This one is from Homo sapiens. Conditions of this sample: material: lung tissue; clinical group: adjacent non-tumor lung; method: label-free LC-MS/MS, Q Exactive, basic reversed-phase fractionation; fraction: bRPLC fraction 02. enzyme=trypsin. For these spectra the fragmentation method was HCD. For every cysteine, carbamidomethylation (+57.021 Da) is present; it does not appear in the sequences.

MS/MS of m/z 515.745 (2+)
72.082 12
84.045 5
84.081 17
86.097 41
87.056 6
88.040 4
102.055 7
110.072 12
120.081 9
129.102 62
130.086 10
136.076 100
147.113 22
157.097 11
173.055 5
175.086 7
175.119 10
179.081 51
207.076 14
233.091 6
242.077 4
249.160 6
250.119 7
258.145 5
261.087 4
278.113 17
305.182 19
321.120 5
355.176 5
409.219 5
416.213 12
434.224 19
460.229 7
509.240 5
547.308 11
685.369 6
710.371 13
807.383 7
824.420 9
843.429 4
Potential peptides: {"[Carbamyl]-YNYIEGTK": "secure, 99%"}
Mods: carbamylation on the N-terminus
Molecular formula: C46H67N11O16
Taxon: Homo sapiens
Order taken from the database: G6-T7
Peak labels:
147.113 y1
305.182 y3
434.224 y4
547.308 y5
710.371 y6
824.420 y7
207.076 b1
321.120 b2
129.102 y1-H2O
130.086 y1-NH3
416.213 y4-H2O
807.383 y7-NH3
179.081 a1
250.119 internal NY-CO
278.113 internal NY
84.045 imm. E-H2O
84.081 imm. K-NH3
86.097 imm. L/I
87.056 imm. N
102.055 imm. E
136.076 imm. Y